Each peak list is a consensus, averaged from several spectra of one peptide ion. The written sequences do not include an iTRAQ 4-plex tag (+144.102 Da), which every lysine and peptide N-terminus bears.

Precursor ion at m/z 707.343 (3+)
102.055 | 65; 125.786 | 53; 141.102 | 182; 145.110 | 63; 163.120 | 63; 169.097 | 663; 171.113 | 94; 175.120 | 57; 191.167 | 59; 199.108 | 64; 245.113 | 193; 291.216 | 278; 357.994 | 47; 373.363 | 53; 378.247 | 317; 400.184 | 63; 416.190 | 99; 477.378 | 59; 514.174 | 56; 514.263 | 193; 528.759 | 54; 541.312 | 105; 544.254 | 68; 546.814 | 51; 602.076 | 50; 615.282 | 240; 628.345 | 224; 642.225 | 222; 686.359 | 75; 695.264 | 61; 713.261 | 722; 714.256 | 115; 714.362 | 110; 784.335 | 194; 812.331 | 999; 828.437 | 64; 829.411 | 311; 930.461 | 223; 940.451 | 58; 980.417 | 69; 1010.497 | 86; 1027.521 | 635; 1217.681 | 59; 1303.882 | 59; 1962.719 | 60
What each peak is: 291.216: y1; 378.247: y2; 541.312: y3; 628.345: y4; 829.411: y6; 930.461: y7; 1027.521: y8; 514.263: y8^2; 514.174: b3; 642.225: b4; 713.261: b5; 812.331: b6; 980.417: b8; 1010.497: y8-NH3; 416.190: b3-H3PO4; 544.254: b4-H3PO4; 615.282: b5-H3PO4; 695.264: b5-H2O; 714.362: b6-H3PO4; 784.335: a6; 141.102: int PA-CO; 169.097: int PA; 171.113: int AV; 199.108: int PT; 400.184: int PTSN; 145.110: intact tag; 714.256: b5 isotope
Top candidate: SS(ph)DQAVPAIPTSNSYSK
Reliability: likely, 80%
Competing matches: S(ph)SDQAVPAIPTSNSYSK [long shot, 20%]
Protein match: Serine/threonine-protein kinase MARK2 (Mark2, Q05512)

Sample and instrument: The biological material was derived from Mus musculus. Fragmentation: HCD.